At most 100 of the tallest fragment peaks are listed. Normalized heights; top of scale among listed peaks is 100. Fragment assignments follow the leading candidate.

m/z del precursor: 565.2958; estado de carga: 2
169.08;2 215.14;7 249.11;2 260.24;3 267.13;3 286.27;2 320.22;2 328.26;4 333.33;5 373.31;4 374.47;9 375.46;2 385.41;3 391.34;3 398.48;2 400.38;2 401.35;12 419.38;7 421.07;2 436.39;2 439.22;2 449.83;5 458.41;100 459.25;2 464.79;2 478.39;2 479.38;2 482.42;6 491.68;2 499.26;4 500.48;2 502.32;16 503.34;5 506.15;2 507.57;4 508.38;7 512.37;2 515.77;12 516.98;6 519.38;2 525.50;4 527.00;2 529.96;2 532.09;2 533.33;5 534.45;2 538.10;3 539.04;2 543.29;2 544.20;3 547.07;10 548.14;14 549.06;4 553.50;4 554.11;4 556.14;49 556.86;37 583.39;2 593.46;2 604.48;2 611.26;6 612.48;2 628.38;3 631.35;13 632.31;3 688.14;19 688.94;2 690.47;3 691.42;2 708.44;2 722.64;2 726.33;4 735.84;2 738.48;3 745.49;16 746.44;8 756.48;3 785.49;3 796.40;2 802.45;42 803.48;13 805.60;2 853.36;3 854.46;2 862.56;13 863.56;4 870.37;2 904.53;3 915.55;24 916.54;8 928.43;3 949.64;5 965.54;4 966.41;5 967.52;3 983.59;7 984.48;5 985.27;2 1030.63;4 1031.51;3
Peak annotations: y2 +IK = 260.24, y3 +N = 374.47, y4 +Q = 502.32, y5 +E = 631.35, y6 +N = 745.49, y7 +G = 802.45, y8 +L = 915.55, y8++ = 458.41, y9 +D = 1030.63, y9++ = 515.77, b2 +VD = 215.14, b3 +L = 328.26, b5 +GN = 499.26, b6 +E = 628.38, b7 +Q = 756.48, b8 +N = 870.37, b9 +I = 983.59, b6-NH3 = 611.26, b7-H2O = 738.48, b8-NH3 = 853.36, b9-H2O = 965.54, b9-NH3 = 966.41, precursor-H2O++ = 556.14, y3 M+1 = 375.46, y4 M+1 = 503.34, y5 M+1 = 632.31, y6 M+1 = 746.44, y7 M+1 = 803.48, b8-NH3 M+1 = 854.46, y8 M+1 = 916.54, b9-NH3 M+1 = 967.52, b9 M+1 = 984.48, y9 M+1 = 1031.51
Possible sequences: {"VDLGNEQNIK": "confident"}
Molecular formula: C47H80N14O18; Precursor error: -0.4 ppm; Cleavages seen: 9 of 9; Order not fixed by the main ion series: none

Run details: The study's record names Bathymodiolus thermophilus and Bathymodiolus azoricus. Experimental condition: material: gill tissue. Proteins were digested with trypsin. Fragment m/z values are accurate only to about 0.5.